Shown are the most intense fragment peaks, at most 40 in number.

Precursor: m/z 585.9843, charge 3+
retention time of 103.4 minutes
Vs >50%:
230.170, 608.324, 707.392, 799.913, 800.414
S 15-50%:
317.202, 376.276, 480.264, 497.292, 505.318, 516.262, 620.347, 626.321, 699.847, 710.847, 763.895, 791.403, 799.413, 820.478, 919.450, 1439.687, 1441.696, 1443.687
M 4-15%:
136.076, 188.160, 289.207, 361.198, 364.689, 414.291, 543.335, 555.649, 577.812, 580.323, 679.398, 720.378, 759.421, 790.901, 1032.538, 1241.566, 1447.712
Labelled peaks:
m/z 136.076: imm. Y
m/z 230.170: whole tag
m/z 289.207: a1
m/z 317.202: b1
m/z 376.276: y1
m/z 480.264: b2
m/z 505.318: y2
m/z 580.323: a3
m/z 608.324: b3
m/z 620.347: y3
m/z 626.321: b8²⁺
m/z 679.398: a4
m/z 707.392: b4
m/z 720.378: y9²⁺
m/z 759.421: y4-NH3
m/z 820.478: b5
m/z 919.450: y5-NH3
m/z 1032.538: y6-NH3
Candidates, best first:
#1 (+229.16)-SYQVIC(+57.02)RDEK(+229.16), probability 99%
Intensity explained: 52%
Bonds covered: 8 of 9
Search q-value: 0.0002
Neutral mass: 1754.931 Da
Residues whose order the peaks leave open: C6-R7

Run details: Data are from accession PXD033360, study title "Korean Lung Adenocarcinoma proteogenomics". Taxonomy: Homo sapiens. Conditions of this sample: material: lung tissue; clinical group: never-smoker lung adenocarcinoma without EGFR or ALK alteration; extract: tryptic peptides, high-pH reversed-phase fraction, global proteome; fraction: 16. The digesting enzyme was trypsin. Fragmentation by HCD; spectra measured on Q Exactive.